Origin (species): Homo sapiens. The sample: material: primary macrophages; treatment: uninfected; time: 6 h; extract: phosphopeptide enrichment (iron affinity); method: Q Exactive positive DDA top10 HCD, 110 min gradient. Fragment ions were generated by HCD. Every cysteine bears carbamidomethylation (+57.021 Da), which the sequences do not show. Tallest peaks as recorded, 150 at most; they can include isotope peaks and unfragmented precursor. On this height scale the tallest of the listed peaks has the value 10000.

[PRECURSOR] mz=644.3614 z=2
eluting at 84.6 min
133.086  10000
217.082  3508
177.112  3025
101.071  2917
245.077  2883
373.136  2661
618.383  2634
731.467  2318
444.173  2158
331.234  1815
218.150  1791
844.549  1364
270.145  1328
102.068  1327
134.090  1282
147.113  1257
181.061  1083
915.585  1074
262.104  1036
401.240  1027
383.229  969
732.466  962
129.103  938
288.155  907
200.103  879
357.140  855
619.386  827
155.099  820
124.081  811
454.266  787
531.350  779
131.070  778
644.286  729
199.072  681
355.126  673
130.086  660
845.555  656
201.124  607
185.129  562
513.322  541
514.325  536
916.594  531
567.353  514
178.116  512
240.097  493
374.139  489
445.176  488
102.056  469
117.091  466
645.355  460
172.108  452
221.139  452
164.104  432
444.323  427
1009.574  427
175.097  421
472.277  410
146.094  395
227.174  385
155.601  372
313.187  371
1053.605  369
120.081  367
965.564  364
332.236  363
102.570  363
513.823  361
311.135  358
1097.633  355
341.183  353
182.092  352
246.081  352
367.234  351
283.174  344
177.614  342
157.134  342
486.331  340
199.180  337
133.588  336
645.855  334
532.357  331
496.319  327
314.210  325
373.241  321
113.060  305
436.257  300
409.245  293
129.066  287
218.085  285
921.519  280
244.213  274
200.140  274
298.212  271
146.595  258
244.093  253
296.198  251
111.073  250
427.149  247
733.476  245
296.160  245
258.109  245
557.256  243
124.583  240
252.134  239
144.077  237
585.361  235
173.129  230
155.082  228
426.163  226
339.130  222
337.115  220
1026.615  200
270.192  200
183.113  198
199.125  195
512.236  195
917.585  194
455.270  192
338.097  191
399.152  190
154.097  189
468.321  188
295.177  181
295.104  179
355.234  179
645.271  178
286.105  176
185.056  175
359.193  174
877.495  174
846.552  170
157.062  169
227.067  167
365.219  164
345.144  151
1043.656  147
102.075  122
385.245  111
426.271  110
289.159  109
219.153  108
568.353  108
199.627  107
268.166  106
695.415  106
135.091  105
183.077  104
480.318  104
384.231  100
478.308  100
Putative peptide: DEQALLSSILAK [0.99]
Chemical formula: C56H98N14O20
Calculated mass: 1286.7082 Da
Error: +0.1 ppm
Cleavages seen: 10 of 11
Neutral mass: 1286.708 Da
Order taken from the database: D1-E2
Assignments:
101.071  imm Q
102.056  imm E
102.075  imm Q iso1
129.103  y1-H2O
130.086  y1-NH3
147.113  y1
200.140  y2-H2O
201.124  y2-NH3
217.082  a2
218.085  a2 iso1
218.150  y2
219.153  y2 iso1
227.067  b2-H2O
245.077  b2
246.081  b2 iso1
270.145  LSS-H2O internal
288.155  LSS internal
289.159  LSS internal iso1
298.212  ALL internal
313.187  QAL internal
314.210  y3-NH3
331.234  y3
332.236  y3 iso1
345.144  a3
355.126  b3-H2O
373.136  b3
374.139  b3 iso1
385.245  ALLS internal
401.240  LLSS internal
426.163  b4-H2O
426.271  QALL internal
427.149  b4-NH3
444.173  b4
444.323  y4
445.176  b4 iso1
513.322  y10-H2O²⁺
513.823  y10-H2O²⁺ iso1
531.350  y5
532.357  y5 iso1
557.256  b5
618.383  y6
619.386  y6 iso1
731.467  y7
732.466  y7 iso1
733.476  y7 iso2
844.549  y8
845.555  y8 iso1
846.552  y8 iso2
915.585  y9
916.594  y9 iso1
1026.615  y10-NH3